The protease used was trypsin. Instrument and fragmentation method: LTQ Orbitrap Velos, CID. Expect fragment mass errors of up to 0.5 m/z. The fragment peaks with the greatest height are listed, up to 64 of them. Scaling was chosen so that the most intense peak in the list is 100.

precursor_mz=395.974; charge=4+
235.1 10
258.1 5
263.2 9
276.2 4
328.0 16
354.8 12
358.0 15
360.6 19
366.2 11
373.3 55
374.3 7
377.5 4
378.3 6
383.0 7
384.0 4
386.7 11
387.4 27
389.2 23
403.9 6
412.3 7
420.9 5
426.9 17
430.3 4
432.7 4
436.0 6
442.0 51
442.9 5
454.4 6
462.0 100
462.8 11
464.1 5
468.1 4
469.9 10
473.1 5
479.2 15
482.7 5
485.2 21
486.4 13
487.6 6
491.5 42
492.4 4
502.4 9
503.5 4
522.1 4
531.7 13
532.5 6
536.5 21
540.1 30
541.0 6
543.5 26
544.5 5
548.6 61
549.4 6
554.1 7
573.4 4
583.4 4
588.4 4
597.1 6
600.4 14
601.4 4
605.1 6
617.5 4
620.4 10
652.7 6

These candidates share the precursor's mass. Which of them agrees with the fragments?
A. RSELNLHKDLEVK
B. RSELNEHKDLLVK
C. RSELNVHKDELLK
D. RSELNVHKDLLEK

Answer: D
Compare the matched b and y ions: 10 for A, 12 for B, 16 for C and 20 for D.

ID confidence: 0.99
What each peak is: 276.2 y2; 366.2 y9 3+; 373.3 b3 or y6 2+; 389.2 y3; 442.0 y7 2+; 479.2 b12 3+; 491.5 y8 2+; 502.4 y4; 503.5 y4 isotope; 548.6 y9 2+; 600.4 b5; 601.4 b5 isotope; 617.5 y5